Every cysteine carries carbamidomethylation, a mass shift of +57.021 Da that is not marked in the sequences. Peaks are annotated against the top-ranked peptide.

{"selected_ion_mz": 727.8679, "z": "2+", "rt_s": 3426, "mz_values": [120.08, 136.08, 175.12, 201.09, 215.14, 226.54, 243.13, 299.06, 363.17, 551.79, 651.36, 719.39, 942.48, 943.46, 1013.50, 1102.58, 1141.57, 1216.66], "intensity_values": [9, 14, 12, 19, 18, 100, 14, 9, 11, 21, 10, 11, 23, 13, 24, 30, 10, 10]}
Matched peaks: y1 175.12; y5 651.36; y7 942.48; y8 1013.50; y9 1141.57; b2 201.09; QAY internal 363.17; Imm-Y 136.08
Rank 1: EAIQAYQALEYR, probability 99%
Modified residues: none; Error: +0.8 ppm; Bonds covered: 6 of 11; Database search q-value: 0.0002; Residues the ladder does not order: E1-A2, Y6-Q7, A8-Y11

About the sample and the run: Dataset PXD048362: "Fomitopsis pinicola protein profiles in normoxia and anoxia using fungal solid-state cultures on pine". Origin (species): Fomitopsis pinicola. Proteins were subjected to digestion with trypsin. Acquisition was done on Orbitrap Exploris 480.